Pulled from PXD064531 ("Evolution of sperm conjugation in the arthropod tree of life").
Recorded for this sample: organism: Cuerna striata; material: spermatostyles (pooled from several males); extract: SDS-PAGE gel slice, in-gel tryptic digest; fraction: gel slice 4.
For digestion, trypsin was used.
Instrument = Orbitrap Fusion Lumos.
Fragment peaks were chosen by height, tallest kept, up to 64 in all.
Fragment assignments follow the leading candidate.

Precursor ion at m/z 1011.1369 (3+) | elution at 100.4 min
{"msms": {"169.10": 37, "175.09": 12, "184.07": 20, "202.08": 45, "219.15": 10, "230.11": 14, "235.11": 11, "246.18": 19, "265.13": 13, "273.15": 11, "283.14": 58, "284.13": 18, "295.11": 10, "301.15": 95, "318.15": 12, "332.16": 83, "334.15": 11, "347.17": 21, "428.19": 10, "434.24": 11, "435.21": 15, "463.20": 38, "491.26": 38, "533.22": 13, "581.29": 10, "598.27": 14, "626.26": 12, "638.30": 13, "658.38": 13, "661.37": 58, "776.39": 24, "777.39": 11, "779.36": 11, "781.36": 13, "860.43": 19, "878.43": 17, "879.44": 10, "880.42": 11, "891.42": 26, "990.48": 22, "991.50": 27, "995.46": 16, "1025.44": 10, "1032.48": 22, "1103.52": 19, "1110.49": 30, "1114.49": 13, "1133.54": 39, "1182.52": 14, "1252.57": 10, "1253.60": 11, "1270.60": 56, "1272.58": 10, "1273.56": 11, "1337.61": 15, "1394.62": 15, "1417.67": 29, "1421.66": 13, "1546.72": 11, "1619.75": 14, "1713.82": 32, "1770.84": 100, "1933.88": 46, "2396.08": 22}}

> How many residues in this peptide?
28 residues.

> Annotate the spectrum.
246.18 = y2, 434.24 = y4, 491.26 = y5, 661.37 = y7, 776.39 = y8, 891.42 = y9, 990.48 = y10, 1133.54 = y11, 1270.60 = y12, 1417.67 = y13, 1713.82 = y16, 1770.84 = y17, 1933.88 = y18, 2396.08 = y22, 202.08 = b2, 301.15 = b3, 184.07 = b2-H2O, 283.14 = b3-H2O, 284.13 = b3-NH3, 273.15 = a3, 169.10 = int(PA), 235.11 = int(FS), 295.11 = int(YM), 318.15 = int(YGP), 332.16 = int(PAY), 428.19 = int(FHE[Methyl]), 463.20 = int(PAYM), 626.26 = int(PAYMY)

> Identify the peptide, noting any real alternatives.
NSVFSTPAYMYGPAQFHE[Methyl]VDDGIGGMVK
Confidence: fairly confident, 90%

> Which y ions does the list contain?
y2, y4, y5, y7, y8, y9, y10, y11, y12, y13, y16, y17, y18 and y22.

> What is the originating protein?
DJ-1/PfpI domain-containing protein (g.25156, A0A1B6FG62, Cuerna arida), residues 117 to 144.